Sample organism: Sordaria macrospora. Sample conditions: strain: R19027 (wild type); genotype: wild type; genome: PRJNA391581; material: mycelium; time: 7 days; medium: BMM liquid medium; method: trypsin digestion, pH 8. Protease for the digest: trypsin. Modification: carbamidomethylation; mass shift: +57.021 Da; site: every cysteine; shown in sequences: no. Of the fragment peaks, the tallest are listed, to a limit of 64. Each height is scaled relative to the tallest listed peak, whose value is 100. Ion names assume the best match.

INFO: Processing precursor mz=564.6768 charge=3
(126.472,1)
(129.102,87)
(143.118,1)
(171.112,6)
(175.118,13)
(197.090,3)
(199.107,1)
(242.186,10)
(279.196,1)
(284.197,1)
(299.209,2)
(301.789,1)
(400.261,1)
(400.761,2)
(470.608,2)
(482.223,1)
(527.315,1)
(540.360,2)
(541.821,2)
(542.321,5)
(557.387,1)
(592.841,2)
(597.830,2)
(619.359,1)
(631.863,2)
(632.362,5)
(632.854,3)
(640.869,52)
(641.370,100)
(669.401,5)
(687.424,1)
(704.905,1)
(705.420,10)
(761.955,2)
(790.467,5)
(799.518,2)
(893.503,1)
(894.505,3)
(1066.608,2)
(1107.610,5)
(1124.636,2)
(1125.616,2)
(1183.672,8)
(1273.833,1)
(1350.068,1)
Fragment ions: y11^2 at 640.869 | y1 at 175.118 | y10 at 1183.672 | b2 at 171.112 | y11-NH3^2 at 632.362 | y5-NH3 at 669.401 | y6 at 799.518 | y9^2 at 541.821 | y4-NH3 at 540.360 | y11-H2O^2 at 631.863 | int GLK at 299.209 | b9 at 893.503 | y4^2 at 279.196 | y6^2 at 400.261 | y4 at 557.387 | int PTGPE at 482.223 | b3 at 284.197 | a2 at 143.118 | y12^2 at 704.905
Hits: {"LGLKPTGPELELIRR": "99%"}
Mods: none
Precursor error: -0.5 ppm
Share of listed intensity explained: 30%
Cleavages seen: 8 of 14
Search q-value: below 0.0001
Protein: Phosphotransferase (SMACR_05818, A0A8S8ZJH6)
Position in protein: 399-413
Taxon: Sordaria macrospora
Neutral mass: 1691.009 Da
Order taken from the database: L1-G2, G7-E9, L10-E11, L12-R14